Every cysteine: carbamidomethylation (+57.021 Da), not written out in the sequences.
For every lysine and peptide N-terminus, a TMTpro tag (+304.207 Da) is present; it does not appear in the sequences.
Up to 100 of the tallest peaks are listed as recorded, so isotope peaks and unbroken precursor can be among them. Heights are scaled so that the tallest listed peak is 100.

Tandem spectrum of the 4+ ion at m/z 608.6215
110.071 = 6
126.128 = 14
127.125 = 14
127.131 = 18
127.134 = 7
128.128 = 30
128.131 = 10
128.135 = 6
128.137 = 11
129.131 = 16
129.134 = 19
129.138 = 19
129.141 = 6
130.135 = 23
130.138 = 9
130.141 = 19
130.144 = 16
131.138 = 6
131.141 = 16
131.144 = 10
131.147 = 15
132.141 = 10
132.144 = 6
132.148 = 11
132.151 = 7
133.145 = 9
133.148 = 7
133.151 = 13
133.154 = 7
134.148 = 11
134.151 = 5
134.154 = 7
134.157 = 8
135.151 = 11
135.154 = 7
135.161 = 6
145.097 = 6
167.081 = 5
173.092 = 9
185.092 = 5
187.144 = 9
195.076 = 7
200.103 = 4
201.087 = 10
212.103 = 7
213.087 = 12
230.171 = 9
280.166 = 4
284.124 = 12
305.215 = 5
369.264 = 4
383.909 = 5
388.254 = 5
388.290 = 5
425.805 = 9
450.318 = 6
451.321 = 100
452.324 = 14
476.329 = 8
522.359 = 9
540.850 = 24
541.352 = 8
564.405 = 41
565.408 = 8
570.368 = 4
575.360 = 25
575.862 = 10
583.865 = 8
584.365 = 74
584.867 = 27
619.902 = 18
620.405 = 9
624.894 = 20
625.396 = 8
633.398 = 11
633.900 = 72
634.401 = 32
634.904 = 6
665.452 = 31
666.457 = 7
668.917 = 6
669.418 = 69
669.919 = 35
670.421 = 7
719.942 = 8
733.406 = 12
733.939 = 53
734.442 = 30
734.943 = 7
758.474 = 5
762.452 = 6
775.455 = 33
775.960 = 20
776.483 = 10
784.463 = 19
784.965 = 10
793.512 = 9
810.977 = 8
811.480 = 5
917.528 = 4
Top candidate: KITESVAETAQTIK (almost certain)
Mods: only the fixed ones
Elemental formula: C89[13C]21H190N20[15N]6O33
Precursor error: +2.2 ppm
Bond coverage: 13 of 13
Protein match: Synapse-associated protein 1 (SYAP1, Q96A49)
Species: Homo sapiens
Precursor neutral mass: 2430.457 Da
Stretches of unproven order: none
What each peak is: 451.321 y1+ +K, 564.405 y2+ +I, 665.452 y3+ +T, 793.512 y4+ +Q, 369.264 b1++ +K, 425.805 b2++ +I, 476.329 b3++ +T, 540.850 b4++ +E, 584.365 b5++ +S, 633.900 b6++ +V, 669.418 b7++ +A, 733.939 b8++ +E, 784.463 b9++ +T, 776.483 y4-NH3+, 388.254 y4-H2O++, 575.360 b5-H2O++, 624.894 b6-H2O++, 775.455 b9-H2O++, 810.977 b10-H2O++, 145.097 int. TA-CO, 173.092 int. TA, 200.103 int. AQ, 201.087 int. AE, 305.215 tag ion, 126.128 reporter, 127.125 reporter, 127.131 reporter, 127.134 reporter, 128.128 reporter, 128.131 reporter, 128.135 reporter, 128.137 reporter, 129.131 reporter, 129.134 reporter, 129.138 reporter, 129.141 reporter, 130.135 reporter, 130.138 reporter, 130.141 reporter, 130.144 reporter, 131.138 reporter, 131.141 reporter, 131.144 reporter, 131.147 reporter, 132.141 reporter, 132.144 reporter, 132.148 reporter, 132.151 reporter, 133.145 reporter, 133.148 reporter, 133.151 reporter, 133.154 reporter, 134.148 reporter, 134.151 reporter, 134.154 reporter, 134.157 reporter, 135.151 reporter, 135.154 reporter, 135.161 reporter, 452.324 y1+ 13C, 541.352 b4++ 13C, 565.408 y2+ 13C, 575.862 b5-H2O++ 13C, 584.867 b5++ 13C, 625.396 b6-H2O++ 13C, 634.401 b6++ 13C, 634.904 b6++ 13C2, 666.457 y3+ 13C, 669.919 b7++ 13C, 670.421 b7++ 13C2, 734.442 b8++ 13C, 734.943 b8++ 13C2, 775.960 b9-H2O++ 13C, 784.965 b9++ 13C, 811.480 b10-H2O++ 13C

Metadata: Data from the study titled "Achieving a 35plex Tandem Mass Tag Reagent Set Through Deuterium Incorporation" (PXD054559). Sample: Homo sapiens. Sample details: material: cells. The proteins were cleaved with trypsin. Tandem mass spectra were obtained by HCD.